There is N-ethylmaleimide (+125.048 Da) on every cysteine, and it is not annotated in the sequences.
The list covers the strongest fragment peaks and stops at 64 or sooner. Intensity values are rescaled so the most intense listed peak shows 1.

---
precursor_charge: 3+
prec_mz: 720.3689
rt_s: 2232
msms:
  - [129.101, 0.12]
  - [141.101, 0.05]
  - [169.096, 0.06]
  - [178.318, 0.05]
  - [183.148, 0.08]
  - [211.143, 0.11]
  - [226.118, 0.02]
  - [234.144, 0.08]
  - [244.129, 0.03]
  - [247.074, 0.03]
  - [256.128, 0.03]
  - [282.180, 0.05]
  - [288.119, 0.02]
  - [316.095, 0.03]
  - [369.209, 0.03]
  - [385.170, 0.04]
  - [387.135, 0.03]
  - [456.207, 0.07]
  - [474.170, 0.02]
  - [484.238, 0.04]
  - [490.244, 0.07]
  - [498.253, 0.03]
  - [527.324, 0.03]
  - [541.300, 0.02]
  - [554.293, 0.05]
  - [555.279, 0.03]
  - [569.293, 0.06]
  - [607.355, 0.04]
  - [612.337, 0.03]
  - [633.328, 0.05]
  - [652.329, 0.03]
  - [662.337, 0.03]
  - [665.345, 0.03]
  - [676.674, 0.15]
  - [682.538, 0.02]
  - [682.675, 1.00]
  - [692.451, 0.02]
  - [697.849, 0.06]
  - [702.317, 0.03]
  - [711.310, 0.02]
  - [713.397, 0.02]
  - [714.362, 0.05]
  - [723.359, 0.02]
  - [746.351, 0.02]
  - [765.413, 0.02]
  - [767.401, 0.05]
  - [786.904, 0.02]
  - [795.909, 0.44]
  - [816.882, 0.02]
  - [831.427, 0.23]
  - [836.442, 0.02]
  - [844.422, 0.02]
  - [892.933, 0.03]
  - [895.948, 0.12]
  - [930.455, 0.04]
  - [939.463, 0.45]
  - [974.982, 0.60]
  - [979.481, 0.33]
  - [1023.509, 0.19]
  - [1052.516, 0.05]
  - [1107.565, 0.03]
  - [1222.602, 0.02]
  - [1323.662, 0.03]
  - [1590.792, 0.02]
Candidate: LPASEAPVATDKPDSH[+15.9949]PPVSK (confidence 70%)
Neutral mass: 2158.085 Da
Peak labels: 129.101: y1-H2O, 141.101: internal PA-CO, 169.096: internal PA, 183.148: a2, 211.143: b2, 234.144: y2, 244.129: internal DK, 256.128: internal PAS, 282.180: b3, 288.119: internal ASE, 369.209: b4, 385.170: internal PASE, 456.207: internal DKPD, 484.238: internal PVATD, 490.244: y9++, 498.253: b5, 527.324: y5, 541.300: a6, 554.293: y10++, 569.293: b6, 612.337: internal PVATDK, 662.337: y12++, 682.675: y20+++, 697.849: y13++, 714.362: parent-H2O+++, 765.413: b8, 767.401: y7, 786.904: y15-H2O++, 795.909: y15++, 831.427: y16++, 836.442: b9, 895.948: y17++, 930.455: y18-H2O++, 939.463: y18++, 974.982: y19++, 979.481: y9, 1023.509: y20++, 1052.516: b11, 1107.565: y10, 1222.602: y11, 1323.662: y12, 1590.792: y15

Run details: The study's record names Yarrowia lipolytica and Rhodotorula toruloides. Enzyme: trypsin. Spectra were acquired by HCD fragmentation.